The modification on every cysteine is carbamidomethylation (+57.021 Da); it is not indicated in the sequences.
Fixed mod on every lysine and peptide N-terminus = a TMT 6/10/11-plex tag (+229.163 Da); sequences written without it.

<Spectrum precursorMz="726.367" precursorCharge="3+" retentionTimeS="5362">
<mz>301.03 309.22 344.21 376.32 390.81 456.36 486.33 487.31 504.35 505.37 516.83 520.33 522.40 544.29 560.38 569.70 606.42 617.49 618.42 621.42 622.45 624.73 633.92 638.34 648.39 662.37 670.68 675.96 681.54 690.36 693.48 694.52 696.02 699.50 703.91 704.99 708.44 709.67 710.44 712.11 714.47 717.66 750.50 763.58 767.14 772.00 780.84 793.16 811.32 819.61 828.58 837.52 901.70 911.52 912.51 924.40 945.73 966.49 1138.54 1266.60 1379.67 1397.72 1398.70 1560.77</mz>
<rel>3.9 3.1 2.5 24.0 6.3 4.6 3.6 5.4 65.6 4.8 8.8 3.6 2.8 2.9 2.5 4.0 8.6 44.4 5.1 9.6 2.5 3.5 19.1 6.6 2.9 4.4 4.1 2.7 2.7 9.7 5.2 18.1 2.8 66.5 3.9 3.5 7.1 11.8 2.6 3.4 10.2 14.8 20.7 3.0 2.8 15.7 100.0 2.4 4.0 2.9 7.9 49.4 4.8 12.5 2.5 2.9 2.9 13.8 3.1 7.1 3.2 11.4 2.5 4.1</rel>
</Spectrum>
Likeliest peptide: EYVESEN[+0.9840]GQMYIQK (fairly confident)
Explained intensity: 77%; Cleavages seen: 10 of 13; Order not fixed by the main ion series: E1-Y2, S5-E6, N7-G8
Ions assigned: 376.32 y1, 390.81 y4++, 456.36 y5++, 486.33 y2-H2O, 504.35 y2, 505.37 y2 isotope, 520.33 y6++, 522.40 b2, 606.42 y8++, 617.49 y3, 618.42 y3 isotope, 621.42 b3, 622.45 b3 isotope, 633.92 b9++, 690.36 b10-H2O++, 699.50 b10++, 714.47 y10++, 750.50 b4, 763.58 y4-NH3, 772.00 b11-H2O++, 780.84 b11++, 837.52 b5 or b12++, 911.52 y5, 912.51 y5 isotope, 966.49 b6, 1138.54 b8, 1266.60 b9, 1379.67 b10-H2O, 1397.72 b10, 1398.70 b10 isotope, 1560.77 b11

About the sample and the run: Derived from Homo sapiens. The sample: run type: fraction series; strain: Jurkat; material: cells; health: T-cell acute lymphoblastic leukemia cell line; time: 4 hours; tmt channels: vehicle (DMSO) x3, ALV1 1 µM, ALV2 1 µM; fraction: 22. Digest: trypsin. For these measurements the instrument was Orbitrap Fusion Lumos and fragmentation was done by CID. Fragment tolerance: 0.5 m/z.